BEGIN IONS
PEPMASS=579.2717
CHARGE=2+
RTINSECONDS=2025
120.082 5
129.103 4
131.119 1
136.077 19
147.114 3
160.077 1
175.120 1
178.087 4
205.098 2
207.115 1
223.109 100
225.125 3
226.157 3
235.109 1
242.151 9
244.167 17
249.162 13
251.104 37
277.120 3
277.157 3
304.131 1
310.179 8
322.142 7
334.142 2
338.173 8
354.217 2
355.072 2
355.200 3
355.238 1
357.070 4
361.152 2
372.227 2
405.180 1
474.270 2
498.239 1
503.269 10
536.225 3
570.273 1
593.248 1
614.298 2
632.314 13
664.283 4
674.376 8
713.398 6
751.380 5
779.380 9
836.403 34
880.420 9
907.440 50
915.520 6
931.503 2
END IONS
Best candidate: SYAGFEMQPK - 99%
Bond coverage: 8 of 9
Peak identities: {"147.114": "y1", "244.167": "y2", "372.227": "y3", "503.269": "y4", "632.314": "y5", "779.380": "y6", "836.403": "y7", "907.440": "y8", "251.104": "b2", "322.142": "b3", "129.103": "y1-18", "226.157": "y2-18", "354.217": "y3-18", "355.200": "y3-17", "614.298": "y5-18", "304.131": "b3-18", "361.152": "b4-18", "223.109": "a2", "205.098": "internal GF", "207.115": "internal YA-28", "235.109": "internal YA", "277.120": "internal FE", "334.142": "internal GFE", "405.180": "internal AGFE", "536.225": "internal FEMQ", "120.082": "immonium F", "136.077": "immonium Y"}

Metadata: The sample originates from Homo sapiens. Fragmentation: HCD.